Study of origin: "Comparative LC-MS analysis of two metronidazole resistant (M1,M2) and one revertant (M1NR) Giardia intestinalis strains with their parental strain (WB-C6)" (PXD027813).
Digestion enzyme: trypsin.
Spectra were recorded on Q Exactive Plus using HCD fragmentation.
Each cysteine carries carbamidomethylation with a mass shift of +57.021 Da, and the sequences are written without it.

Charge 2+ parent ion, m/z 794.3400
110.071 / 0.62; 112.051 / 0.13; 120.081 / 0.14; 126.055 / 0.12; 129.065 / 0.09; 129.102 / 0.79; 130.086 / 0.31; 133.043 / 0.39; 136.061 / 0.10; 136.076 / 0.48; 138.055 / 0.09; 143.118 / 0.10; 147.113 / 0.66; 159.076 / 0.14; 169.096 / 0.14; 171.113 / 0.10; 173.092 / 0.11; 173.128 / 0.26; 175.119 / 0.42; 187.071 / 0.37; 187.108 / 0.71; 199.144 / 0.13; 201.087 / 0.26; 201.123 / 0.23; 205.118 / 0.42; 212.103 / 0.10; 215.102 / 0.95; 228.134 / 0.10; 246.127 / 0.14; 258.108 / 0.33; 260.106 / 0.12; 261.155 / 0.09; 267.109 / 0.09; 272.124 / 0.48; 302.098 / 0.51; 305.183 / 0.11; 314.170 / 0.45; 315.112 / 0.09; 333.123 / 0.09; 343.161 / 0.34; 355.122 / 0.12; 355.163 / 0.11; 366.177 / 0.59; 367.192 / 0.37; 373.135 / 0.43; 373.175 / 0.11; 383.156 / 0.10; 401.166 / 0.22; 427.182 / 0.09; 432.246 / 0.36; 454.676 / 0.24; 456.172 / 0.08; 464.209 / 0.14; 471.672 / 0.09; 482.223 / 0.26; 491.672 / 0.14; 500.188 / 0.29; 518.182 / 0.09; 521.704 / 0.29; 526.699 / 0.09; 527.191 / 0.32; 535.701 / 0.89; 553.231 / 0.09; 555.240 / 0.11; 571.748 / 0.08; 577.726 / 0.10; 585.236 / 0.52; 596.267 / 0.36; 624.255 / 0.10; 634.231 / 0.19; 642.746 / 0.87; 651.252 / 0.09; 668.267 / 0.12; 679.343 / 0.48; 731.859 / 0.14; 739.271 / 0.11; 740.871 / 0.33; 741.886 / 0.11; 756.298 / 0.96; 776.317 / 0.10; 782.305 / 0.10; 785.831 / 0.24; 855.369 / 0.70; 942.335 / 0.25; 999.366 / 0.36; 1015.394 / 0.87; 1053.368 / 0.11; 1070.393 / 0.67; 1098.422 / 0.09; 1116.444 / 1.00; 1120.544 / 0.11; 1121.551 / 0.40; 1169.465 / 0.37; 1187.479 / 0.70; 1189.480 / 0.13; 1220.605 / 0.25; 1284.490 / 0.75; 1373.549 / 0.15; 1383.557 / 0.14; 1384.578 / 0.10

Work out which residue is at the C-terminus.
Serine, S.

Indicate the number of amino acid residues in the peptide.
Residues: 15.

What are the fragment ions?
imm. H at 110.071; imm. C(cam) at 133.043; y2-H2O at 187.108; y2 at 205.118; internal-GAV at 228.134; internal-VDV at 314.170; internal-GAVD at 343.161; b8++ at 471.672; b9-NH3++ at 491.672; b9++ at 500.188; b10-H2O++ at 526.699; b10-NH3++ at 527.191; b10++ at 535.701; b5 at 553.231; b11++ at 585.236; b12-NH3++ at 634.231; b12++ at 642.746; b6 at 668.267; b7 at 782.305; precursor-NH3++ at 785.831; b8 at 942.335; b9 at 999.366; b10-NH3 at 1053.368; b10 at 1070.393; b11 at 1169.465; b12 at 1284.490; b13 at 1383.557

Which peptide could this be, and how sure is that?
AQHTDDNCGAVDVVS - 99%